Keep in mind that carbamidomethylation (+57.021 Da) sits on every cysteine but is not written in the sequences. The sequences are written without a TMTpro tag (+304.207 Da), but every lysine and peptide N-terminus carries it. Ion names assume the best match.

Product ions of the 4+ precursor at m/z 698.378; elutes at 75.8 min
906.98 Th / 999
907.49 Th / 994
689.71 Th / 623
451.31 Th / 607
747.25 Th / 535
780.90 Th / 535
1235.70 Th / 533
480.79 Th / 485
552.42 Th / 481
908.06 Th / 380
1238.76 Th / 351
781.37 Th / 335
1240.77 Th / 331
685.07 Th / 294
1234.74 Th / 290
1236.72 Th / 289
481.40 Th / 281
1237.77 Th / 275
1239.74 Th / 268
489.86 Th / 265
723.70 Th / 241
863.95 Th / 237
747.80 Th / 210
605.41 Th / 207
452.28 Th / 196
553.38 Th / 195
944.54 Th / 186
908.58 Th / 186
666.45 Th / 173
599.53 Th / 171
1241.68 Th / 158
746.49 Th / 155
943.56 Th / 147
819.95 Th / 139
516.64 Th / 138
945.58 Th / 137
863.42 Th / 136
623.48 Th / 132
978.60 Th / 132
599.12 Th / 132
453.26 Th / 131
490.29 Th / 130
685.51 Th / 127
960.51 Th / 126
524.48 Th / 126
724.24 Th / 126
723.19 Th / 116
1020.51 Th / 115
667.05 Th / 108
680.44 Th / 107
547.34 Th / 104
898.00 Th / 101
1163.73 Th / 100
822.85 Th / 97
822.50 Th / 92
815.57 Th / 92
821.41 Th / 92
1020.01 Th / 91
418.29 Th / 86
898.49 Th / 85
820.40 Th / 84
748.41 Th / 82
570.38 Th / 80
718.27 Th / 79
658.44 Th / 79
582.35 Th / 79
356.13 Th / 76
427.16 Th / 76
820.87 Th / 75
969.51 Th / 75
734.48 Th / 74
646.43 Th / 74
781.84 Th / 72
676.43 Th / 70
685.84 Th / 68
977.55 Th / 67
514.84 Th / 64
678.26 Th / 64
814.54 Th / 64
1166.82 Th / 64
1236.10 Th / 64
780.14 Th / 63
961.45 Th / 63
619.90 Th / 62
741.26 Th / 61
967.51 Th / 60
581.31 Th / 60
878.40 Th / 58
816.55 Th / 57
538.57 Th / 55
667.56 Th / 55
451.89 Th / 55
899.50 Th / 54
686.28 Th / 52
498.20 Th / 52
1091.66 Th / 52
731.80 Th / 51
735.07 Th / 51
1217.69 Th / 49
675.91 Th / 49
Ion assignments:
mz,ion
906.98,b11(2+)
451.31,y1
552.42,y2
489.86,y6(2+)
863.95,b10(2+)
605.41,y3-H2O
553.38,y2 iso1
666.45,b7(2+)
746.49,b8(2+)
819.95,b9(2+)
623.48,y3
978.60,y6
960.51,y6-H2O
1020.51,b13(2+)
734.48,y4-H2O
514.84,b4(2+)
780.14,y11(2+)
961.45,y6-H2O iso1
Best hit: SKGFGFVCFSSPEEATK, 0.99
Formula: C108[13C]21H199N23[15N]6O36S
Matched intensity: 24%
Bond coverage: 11 of 16
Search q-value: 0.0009
Precursor neutral mass: 2789.483 Da

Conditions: Taxon: Homo sapiens. The study examines changes in RNA-binding proteins in malignant pleural mesothelioma using orthogonal organic phase separation (OOPS). Interfaces (RNA-bound proteins) and inputs (total proteome) of three patient-derived mesothelioma cell lines and healthy primary control cells grown under standard conditions were TMT-multiplexed and analysed, with each deposited result covering all cell lines. The proteins were cleaved with trypsin. MS instrument: Orbitrap Fusion Lumos | fragmentation: CID. Expect fragment mass errors of up to 0.5 m/z.